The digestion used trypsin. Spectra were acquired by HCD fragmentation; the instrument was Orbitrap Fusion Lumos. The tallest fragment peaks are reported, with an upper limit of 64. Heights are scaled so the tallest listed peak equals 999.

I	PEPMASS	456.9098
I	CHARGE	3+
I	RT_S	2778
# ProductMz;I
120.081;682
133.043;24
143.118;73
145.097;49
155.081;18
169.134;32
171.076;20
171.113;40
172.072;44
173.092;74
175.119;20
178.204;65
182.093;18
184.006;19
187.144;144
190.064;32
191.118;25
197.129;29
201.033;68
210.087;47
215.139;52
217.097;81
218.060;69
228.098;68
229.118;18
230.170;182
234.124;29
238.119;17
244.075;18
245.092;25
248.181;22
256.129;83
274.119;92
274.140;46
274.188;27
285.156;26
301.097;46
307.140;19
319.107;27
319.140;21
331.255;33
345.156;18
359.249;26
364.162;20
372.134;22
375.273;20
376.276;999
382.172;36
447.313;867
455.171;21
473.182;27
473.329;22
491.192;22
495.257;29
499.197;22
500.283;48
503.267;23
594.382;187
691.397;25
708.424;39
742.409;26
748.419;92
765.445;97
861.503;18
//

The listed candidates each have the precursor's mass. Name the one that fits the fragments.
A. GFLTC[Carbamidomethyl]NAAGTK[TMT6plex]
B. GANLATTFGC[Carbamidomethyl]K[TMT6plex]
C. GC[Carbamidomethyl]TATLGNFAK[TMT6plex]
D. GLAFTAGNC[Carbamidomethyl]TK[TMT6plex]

C, i.e. GC[Carbamidomethyl]TATLGNFAK[TMT6plex].

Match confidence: 99%
Fragment annotation:
y1+: 376.276
y2+: 447.313
y3+: 594.382
y4+: 708.424
y5+: 765.445
b2+: 218.060
b3+: 319.107
b5+: 491.192
y1-NH3+: 359.249
y4-NH3+: 691.397
y5-NH3+: 748.419
y6-NH3+: 861.503
b3-H2O+: 301.097
b4-H2O+: 372.134
b5-H2O+: 473.182
a2+: 190.064
int LG-CO: 143.118
int TA-CO: 145.097
int TA-H2O: 155.081
int LG: 171.113
int GN: 172.072
int TA: 173.092
int TL-CO: 187.144
int TL-H2O: 197.129
int TL: 215.139
int TAT-H2O: 256.129
int TAT: 274.140
int LGN: 285.156
int GNF: 319.140
immonium F: 120.081
immonium C(cam): 133.043
tag ion: 230.170